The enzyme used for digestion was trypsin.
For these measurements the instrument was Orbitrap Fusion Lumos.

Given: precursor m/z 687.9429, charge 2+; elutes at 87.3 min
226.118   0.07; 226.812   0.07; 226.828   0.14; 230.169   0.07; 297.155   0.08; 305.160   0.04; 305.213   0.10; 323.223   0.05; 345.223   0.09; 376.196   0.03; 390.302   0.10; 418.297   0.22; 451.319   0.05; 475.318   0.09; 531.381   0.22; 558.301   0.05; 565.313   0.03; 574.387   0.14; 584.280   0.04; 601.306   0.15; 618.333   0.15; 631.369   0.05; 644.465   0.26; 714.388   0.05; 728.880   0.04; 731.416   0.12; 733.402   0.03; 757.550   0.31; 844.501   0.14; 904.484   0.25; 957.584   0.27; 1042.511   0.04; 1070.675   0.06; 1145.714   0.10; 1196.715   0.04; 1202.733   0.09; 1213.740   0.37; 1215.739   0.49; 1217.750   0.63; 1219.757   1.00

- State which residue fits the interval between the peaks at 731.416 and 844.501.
  The step is 113.085; leucine or isoleucine (L/I) has residue mass 113.084 and matches it.

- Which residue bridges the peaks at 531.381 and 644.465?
  Gap 113.084: leucine or isoleucine (L/I), residue mass 113.084.

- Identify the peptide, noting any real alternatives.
  [+304.2071]-LIILPQAFR
Assignment confidence: 0.99

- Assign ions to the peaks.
  297.155 (int(PQA)), 305.160 (y(2)-NH3), 305.213 (cleaved tag), 376.196 (y(3)-NH3), 390.302 (a(1)), 418.297 (b(1)), 531.381 (b(2)), 601.306 (y(5)-NH3), 618.333 (y(5)), 644.465 (b(3)), 714.388 (y(6)-NH3), 731.416 (y(6)), 757.550 (b(4)), 844.501 (y(7)), 957.584 (y(8))

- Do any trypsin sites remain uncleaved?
  There are none.